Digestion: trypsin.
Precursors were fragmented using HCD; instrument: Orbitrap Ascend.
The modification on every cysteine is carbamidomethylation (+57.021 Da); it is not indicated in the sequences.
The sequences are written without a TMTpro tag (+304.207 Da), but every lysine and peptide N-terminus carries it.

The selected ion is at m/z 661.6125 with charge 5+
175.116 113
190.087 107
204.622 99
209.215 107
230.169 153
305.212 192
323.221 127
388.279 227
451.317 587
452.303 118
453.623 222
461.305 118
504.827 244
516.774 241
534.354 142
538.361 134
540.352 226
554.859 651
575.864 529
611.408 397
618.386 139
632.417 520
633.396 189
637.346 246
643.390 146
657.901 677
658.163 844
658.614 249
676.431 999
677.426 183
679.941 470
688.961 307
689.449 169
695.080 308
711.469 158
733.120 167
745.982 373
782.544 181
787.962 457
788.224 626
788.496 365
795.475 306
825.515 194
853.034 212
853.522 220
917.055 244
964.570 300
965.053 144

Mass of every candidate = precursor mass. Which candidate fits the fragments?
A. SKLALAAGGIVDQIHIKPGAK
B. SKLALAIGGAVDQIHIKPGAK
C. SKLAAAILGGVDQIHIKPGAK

Result: C, SKLAAAILGGVDQIHIKPGAK. Number of matched b and y ions: 12 for A, 10 for B and 16 for C.

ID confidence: 99%
Peaks accounted for: {"451.317": "y1", "676.431": "y4", "554.859": "y5++", "611.408": "y6++", "679.941": "y7++", "453.623": "y7+++", "964.570": "y13++", "643.390": "y13+++", "540.352": "b5++", "575.864": "b6++", "632.417": "b7++", "688.961": "b8++", "745.982": "b10++", "853.034": "b12++", "917.055": "b13++", "695.080": "b15+++", "305.212": "whole tag"}